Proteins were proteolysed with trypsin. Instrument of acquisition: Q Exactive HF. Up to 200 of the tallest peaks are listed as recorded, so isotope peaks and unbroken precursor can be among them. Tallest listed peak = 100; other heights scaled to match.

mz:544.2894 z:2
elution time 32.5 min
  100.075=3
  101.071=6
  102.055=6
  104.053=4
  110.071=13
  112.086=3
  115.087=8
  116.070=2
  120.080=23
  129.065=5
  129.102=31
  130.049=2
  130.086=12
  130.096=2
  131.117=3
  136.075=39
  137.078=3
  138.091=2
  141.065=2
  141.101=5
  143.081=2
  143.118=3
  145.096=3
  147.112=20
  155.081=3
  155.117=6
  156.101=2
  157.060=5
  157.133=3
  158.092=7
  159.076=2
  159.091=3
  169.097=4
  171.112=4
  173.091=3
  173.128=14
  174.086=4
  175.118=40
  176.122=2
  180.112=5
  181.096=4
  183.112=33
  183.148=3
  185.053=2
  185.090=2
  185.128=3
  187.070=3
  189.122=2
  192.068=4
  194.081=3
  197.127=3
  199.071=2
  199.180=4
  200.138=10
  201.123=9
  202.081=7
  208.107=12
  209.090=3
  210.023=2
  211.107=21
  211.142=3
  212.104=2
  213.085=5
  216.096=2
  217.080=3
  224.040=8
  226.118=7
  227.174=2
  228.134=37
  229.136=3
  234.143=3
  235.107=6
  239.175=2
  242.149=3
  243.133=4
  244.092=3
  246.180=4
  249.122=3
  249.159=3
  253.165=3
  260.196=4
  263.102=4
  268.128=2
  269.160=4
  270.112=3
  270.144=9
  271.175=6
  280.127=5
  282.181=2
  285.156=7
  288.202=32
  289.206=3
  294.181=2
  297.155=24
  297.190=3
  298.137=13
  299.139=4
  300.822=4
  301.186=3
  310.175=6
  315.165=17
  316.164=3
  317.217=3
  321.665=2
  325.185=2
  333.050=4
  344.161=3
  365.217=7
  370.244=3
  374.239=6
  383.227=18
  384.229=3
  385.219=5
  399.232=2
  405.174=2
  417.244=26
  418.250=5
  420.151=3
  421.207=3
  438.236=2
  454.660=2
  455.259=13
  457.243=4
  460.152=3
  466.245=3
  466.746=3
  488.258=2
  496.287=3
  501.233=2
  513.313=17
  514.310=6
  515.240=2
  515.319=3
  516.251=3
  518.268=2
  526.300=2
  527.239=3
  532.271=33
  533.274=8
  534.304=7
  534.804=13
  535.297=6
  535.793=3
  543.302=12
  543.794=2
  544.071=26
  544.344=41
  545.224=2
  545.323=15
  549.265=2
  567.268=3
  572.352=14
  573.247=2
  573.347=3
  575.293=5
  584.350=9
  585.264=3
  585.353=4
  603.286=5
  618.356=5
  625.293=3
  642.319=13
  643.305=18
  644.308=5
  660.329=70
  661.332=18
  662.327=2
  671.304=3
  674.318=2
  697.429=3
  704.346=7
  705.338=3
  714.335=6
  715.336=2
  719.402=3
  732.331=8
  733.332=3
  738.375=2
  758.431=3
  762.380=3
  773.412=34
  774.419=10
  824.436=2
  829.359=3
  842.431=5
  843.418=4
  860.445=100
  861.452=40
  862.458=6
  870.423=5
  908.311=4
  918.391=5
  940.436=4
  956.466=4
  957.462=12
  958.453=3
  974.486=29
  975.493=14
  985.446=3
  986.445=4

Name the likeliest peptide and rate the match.
LNSLQDELR
Conf.: 0.99

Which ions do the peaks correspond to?
  860.445 y7
  660.329 y5
  175.118 y1
  861.452 y7 iso1
  228.134 b2
  773.412 y6
  532.271 y4
  183.112 int(SL-18)
  288.202 y2
  974.486 y8
  417.244 y3
  297.155 b3-18
  211.107 b2-17
  643.305 y5-17
  661.332 y5 iso1
  315.165 b3
  975.493 y8 iso1
  173.128 int(SL-28)
  298.137 b3-17
  642.319 y5-18
  957.462 y8-17
  200.138 a2
  774.419 y6 iso1
  201.123 int(SL)
  533.274 y4 iso1
  202.081 int(NS)
  158.092 y1-17
  271.175 y2-17
  101.071 imm. Q
  862.458 y7 iso2
  102.055 imm. E
  842.431 y7-18
  644.308 y5-17 iso1
  418.250 y3 iso1
  299.139 b3-17 iso1
  174.086 int(NS-28)
  843.418 y7-17
  243.133 int(EL)
  242.149 int(LQ)
  244.092 int(QD)
  229.136 b2 iso1
  289.206 y2 iso1
  112.086 imm. R-17
  321.665 y5-18^2
  399.232 y3-18
  176.122 y1 iso1
  216.096 int(QD-28)
  515.240 y4-17

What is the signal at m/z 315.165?
m/z 315.165 is b3: the first 3 residues (LNS), charge 1+.

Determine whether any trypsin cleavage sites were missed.
No.